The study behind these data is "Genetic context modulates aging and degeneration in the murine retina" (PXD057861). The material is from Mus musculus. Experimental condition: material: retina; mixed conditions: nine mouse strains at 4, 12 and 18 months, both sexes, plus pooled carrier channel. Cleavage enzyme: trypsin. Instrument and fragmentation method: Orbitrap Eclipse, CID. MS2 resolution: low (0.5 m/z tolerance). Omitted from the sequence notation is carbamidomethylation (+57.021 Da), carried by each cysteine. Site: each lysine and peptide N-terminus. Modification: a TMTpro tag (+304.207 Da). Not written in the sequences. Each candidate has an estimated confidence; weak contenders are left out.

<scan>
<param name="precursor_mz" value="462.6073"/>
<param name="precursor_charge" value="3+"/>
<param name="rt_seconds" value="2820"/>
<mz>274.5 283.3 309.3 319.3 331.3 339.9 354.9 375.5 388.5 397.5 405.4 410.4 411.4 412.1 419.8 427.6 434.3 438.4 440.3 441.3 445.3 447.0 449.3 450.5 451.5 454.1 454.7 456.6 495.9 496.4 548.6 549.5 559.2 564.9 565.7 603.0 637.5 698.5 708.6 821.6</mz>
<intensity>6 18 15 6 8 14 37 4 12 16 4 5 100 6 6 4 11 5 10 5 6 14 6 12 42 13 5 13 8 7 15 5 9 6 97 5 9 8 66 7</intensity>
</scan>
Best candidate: TACAINK
Certainty: 90%
Other contenders: none
Modifications: only the fixed ones
Chemical formula: C47[13C]14H106N12[15N]4O17S
Theoretical neutral mass: 1384.7994 Da
Error: +0.5 ppm
Bond coverage: 4 of 6
Fragment assignments: {"411.4": "b5(2+)", "565.7": "y2", "708.6": "b4", "451.5": "y1", "354.9": "b4(2+)", "283.3": "y2(2+)", "339.9": "y3(2+)", "637.5": "b3", "821.6": "b5", "375.5": "y4(2+)"}